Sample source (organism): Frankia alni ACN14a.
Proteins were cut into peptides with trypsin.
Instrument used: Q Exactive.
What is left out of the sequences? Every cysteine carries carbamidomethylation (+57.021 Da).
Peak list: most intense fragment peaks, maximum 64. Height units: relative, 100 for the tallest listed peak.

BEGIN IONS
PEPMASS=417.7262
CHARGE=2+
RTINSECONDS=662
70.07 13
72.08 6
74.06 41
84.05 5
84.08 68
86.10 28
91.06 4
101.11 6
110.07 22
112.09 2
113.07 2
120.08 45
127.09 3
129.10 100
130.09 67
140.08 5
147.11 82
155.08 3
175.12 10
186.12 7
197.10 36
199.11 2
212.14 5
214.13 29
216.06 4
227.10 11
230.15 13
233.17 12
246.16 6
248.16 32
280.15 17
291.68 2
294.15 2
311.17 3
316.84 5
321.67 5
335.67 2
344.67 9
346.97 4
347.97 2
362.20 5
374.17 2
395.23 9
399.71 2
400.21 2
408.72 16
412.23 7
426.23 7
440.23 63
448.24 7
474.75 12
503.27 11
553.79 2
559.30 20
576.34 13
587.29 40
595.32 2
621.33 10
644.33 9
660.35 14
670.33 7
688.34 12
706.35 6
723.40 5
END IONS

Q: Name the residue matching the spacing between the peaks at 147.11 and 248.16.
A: That is a gap of 101.05, so it matches threonine (T) (residue mass 101.05).

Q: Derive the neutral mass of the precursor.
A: First m/z − 1.00728, then × 2: 833.438 Da.

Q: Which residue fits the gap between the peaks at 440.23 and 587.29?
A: Observed 147.06, residue mass 147.07, matched to phenylalanine (F).

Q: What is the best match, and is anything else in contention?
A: GRPEFTK [confident]

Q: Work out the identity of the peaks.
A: y(1) at 147.11, y(2) at 248.16, y(3) at 395.23, y(5) at 621.33, y(5) 2+ at 311.17, b(2) at 214.13, b(4) at 440.23, b(5) at 587.29, b(5) 2+ at 294.15, b(6) at 688.34, b(6) 2+ at 344.67, y(1)-H2O at 129.10, y(1)-NH3 at 130.09, y(2)-H2O at 230.15, b(2)-NH3 at 197.10, b(6)-H2O at 670.33, b(6)-H2O 2+ at 335.67, a(4) at 412.23, a(5) at 559.30, a(6) at 660.35, p-H2O 2+ at 408.72, PE-CO internal at 199.11, PE internal at 227.10, PEF internal at 374.17, imm. P at 70.07, imm. T at 74.06, imm. E-H2O at 84.05, imm. K-NH3 at 84.08, imm. K at 101.11, imm. R-NH3 at 112.09, imm. F at 120.08

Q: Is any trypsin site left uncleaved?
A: Zero missed sites.